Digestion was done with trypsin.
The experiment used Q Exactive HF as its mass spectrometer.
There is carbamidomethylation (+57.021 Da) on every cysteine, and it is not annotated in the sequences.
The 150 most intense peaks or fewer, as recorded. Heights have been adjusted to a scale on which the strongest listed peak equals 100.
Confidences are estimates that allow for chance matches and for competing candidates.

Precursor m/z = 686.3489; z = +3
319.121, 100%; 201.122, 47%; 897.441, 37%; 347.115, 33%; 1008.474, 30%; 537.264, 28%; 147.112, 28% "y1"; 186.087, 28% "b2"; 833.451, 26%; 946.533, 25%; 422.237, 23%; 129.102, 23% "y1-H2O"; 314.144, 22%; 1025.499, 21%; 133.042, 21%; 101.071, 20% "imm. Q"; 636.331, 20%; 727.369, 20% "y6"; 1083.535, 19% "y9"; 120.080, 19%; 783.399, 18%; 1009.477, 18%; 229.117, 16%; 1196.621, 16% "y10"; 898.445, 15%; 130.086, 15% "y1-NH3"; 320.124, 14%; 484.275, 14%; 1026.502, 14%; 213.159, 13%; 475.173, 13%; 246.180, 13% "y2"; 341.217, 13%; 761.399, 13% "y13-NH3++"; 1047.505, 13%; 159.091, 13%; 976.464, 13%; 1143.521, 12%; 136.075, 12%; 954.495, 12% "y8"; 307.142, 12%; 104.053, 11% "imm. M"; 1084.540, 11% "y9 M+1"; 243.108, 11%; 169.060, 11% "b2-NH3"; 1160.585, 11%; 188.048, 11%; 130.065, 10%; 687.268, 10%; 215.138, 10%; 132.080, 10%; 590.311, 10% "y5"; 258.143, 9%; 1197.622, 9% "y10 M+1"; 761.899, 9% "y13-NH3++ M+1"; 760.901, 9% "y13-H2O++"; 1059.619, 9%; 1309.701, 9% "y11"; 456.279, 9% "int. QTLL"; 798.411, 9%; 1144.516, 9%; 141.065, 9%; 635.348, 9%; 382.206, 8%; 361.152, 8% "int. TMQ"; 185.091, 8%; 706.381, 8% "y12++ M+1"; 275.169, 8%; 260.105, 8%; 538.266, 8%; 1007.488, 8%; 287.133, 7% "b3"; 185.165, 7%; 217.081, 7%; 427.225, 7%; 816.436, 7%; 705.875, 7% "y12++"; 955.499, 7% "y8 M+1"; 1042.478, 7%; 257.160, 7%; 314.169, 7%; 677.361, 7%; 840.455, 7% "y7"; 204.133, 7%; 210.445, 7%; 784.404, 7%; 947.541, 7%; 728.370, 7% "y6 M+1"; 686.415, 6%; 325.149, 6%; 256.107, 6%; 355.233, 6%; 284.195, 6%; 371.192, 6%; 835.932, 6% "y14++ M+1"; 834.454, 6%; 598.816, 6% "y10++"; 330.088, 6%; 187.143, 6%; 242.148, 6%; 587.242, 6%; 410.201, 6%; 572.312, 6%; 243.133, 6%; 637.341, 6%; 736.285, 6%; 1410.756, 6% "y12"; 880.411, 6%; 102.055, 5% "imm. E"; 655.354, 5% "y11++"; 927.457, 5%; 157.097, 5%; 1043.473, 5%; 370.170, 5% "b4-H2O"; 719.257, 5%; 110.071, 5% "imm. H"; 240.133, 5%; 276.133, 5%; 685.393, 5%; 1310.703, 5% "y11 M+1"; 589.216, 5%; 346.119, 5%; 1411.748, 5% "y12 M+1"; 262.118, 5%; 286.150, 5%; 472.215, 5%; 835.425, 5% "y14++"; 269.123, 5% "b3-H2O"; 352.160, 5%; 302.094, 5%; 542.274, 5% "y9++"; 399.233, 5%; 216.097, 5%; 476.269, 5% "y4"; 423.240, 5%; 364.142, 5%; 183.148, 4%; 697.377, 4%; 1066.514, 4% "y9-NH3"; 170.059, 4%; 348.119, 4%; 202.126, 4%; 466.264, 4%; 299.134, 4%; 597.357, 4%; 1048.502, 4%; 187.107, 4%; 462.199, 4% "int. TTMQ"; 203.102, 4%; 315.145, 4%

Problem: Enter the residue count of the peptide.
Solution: Number of residues: 18.

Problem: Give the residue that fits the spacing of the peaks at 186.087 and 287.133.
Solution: The gap equals 101.046 and corresponds to threonine (T), which has a residue mass of 101.048.

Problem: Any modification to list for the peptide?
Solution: The answer is no.

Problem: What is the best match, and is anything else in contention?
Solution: ANTTMQTLLENIHNTEVK [very high]

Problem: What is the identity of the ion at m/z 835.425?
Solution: It is y14++ at m/z 835.425: the last 14 residues (MQTLLENIHNTEVK), charge 2+.

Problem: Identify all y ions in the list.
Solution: y1, y2, y4, y5, y6, y7, y8, y9, y10, y11, y12 and y14.